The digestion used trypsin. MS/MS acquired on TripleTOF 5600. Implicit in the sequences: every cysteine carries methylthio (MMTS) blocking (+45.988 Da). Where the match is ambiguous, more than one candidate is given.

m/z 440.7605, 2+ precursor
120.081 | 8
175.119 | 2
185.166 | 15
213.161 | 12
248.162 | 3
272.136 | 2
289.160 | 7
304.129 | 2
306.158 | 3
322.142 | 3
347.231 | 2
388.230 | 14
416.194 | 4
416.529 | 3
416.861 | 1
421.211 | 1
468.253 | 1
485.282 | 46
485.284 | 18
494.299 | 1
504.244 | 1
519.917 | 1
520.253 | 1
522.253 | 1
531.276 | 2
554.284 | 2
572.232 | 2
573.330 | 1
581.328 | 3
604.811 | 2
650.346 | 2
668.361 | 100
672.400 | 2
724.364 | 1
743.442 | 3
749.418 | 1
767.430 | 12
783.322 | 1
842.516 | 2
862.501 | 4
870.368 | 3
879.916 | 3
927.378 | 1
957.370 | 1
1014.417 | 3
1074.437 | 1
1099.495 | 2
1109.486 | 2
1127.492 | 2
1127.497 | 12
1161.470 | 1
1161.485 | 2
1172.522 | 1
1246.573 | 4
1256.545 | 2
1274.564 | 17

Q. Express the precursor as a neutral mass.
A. Result 879.506 Da; calc: (m/z − 1.00728) × 2.

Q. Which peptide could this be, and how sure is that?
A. LVSSFVTK, 0.99

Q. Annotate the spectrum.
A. 248.16 y2; 347.23 y3; 494.30 y4; 581.33 y5; 668.36 y6; 767.43 y7; 213.16 b2; 650.35 y6-H2O; 749.42 y7-H2O; 185.17 a2; 304.13 internal SSF-H2O; 322.14 internal SSF; 421.21 internal VSSF; 120.08 imm. F

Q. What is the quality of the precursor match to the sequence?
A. Since the calculated m/z is 440.7606, the error works out to -0.1 ppm.

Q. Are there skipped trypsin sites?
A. Zero.

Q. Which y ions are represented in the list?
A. y2, y3, y4, y5, y6 and y7.

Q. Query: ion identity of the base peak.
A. Ion: y6. m/z: 668.361. Corresponds to the last 6 residues (SSFVTK), charge 1+.